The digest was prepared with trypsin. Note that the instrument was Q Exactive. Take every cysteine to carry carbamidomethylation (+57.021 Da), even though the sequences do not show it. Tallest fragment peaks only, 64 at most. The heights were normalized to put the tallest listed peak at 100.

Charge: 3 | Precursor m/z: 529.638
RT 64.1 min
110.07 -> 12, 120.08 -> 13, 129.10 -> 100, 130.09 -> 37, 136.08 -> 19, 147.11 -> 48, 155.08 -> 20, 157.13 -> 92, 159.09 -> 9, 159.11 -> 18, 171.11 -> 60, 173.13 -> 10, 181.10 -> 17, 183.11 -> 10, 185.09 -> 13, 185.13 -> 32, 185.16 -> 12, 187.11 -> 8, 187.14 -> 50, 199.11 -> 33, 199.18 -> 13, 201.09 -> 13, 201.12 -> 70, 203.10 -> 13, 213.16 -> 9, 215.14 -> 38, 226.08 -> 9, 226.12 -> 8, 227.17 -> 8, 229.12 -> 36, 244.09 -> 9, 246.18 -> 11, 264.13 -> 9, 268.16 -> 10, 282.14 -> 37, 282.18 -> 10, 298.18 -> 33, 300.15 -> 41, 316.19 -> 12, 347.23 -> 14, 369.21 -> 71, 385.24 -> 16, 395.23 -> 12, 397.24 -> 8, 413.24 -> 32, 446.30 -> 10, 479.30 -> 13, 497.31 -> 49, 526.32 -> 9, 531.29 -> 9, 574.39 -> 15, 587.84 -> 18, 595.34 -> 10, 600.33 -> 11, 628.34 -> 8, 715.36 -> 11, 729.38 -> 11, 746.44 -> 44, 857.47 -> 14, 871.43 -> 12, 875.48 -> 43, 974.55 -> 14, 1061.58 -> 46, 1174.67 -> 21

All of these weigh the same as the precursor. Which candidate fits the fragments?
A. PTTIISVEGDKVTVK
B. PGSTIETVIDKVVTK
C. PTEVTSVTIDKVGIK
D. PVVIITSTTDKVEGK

Option: A; peptide: PTTIISVEGDKVTVK. Matched b and y ions by option: 16 for A, 5 for B, 3 for C and 1 for D.

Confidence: 0.99
What each peak is: y1-H2O = 129.10, y1-NH3 = 130.09, y1 = 147.11, int. SV-CO = 159.11, a2 = 171.11, int. IS-CO = 173.13, b2-H2O = 181.10, int. IS-H2O = 183.11, int. TT-H2O = 185.09, int. SV = 187.11, b2 = 199.11, int. II-CO = 199.18, int. IS = 201.12, int. TT = 203.10, y4-NH3²⁺ = 215.14, int. II = 227.17, int. VE = 229.12, y2 = 246.18, b3-H2O = 282.14, int. TTI-H2O = 298.18, b3 = 300.15, int. TTI = 316.19, y3 = 347.23, a4 = 385.24, b4-H2O = 395.23, b4 = 413.24, y4 = 446.30, b5 = 526.32, y10²⁺ = 531.29, y5 = 574.39, y11²⁺ = 587.84, b6-H2O = 595.34, y7 = 746.44, y8-H2O = 857.47, y8 = 875.48, y9 = 974.55, y10 = 1061.58, y11 = 1174.67